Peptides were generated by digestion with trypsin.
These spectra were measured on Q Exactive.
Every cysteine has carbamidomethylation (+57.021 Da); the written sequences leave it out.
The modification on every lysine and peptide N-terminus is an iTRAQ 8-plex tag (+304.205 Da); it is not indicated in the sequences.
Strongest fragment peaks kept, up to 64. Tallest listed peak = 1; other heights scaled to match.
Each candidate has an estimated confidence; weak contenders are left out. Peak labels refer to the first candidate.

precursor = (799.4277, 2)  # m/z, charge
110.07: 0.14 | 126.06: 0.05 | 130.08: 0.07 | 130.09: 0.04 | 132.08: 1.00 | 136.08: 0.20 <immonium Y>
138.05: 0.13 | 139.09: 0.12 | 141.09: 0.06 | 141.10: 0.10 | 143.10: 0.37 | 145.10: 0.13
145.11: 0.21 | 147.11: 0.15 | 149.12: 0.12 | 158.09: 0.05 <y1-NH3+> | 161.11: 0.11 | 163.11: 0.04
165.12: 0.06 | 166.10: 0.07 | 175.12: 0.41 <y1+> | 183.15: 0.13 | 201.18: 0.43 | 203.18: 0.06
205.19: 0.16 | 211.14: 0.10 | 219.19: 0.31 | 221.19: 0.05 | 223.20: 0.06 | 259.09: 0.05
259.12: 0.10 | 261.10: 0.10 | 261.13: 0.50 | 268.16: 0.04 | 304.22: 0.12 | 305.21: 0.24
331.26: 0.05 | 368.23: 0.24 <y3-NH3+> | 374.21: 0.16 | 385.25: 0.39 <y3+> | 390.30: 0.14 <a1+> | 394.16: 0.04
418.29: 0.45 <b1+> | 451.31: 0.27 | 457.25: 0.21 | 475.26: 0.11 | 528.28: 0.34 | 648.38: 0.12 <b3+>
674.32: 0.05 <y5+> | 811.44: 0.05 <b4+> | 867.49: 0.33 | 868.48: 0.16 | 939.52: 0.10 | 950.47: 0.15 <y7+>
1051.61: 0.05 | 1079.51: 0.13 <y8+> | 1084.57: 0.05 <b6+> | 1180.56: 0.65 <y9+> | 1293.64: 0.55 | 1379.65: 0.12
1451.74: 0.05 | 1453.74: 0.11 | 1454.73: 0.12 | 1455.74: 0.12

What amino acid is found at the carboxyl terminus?
Arginine, written R.

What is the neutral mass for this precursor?
Neutral mass: 1596.841 Da; formula: (m/z − 1.00728) × 2.

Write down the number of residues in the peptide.
10 residues.

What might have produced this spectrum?
ITEYLCEPLR
Match confidence: 0.99

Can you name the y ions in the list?
y1, y3, y5, y7, y8 and y9.

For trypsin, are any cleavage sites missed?
No missed cleavages.

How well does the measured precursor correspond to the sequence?
Error in ppm: -5.0 (calculated m/z 799.4317).